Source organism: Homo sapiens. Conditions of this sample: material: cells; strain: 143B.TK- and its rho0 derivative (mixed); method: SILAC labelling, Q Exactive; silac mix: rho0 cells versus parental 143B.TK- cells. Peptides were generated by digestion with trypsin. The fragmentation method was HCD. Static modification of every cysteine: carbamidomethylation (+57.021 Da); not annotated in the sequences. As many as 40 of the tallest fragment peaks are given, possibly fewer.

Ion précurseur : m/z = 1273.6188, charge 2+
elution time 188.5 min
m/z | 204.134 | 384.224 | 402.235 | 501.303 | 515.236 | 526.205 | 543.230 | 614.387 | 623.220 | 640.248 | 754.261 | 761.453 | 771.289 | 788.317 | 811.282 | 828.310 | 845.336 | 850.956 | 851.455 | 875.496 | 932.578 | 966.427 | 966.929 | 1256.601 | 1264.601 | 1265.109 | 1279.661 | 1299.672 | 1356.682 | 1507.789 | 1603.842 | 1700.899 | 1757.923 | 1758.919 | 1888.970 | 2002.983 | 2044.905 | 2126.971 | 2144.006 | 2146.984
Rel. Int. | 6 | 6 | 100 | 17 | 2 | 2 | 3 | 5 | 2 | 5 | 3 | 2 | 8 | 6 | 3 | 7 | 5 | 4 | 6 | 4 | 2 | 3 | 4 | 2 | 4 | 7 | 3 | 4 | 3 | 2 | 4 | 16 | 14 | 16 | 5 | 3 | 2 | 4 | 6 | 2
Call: GQGNWNMGPPGGLQEFNFIVPTGK at M+1, probability 0.90
Molecular formula: C115H169N31O33S
Protein match: Far upstream element-binding protein 1 (FUBP1, Q96AE4)
Organism: Homo sapiens
Fragment matches: 204.134: y2, 384.224: y4-H2O, 402.235: y4, 501.303: y5, 515.236: a5, 526.205: b5-NH3, 543.230: b5, 614.387: y6, 640.248: b6-NH3, 761.453: y7, 771.289: b7-NH3, 788.317: b7, 828.310: b8-NH3, 845.336: b8, 850.956: y16 2+, 851.455: y16 2+ iso1, 875.496: y8, 1264.601: parent-NH3 2+, 1265.109: parent-NH3 2+ iso1, 1279.661: y11, 1603.842: y15, 1700.899: y16, 1757.923: y17, 1758.919: y17 iso1, 1888.970: y18, 2002.983: y19, 2044.905: b19, 2126.971: b20-NH3, 2144.006: b20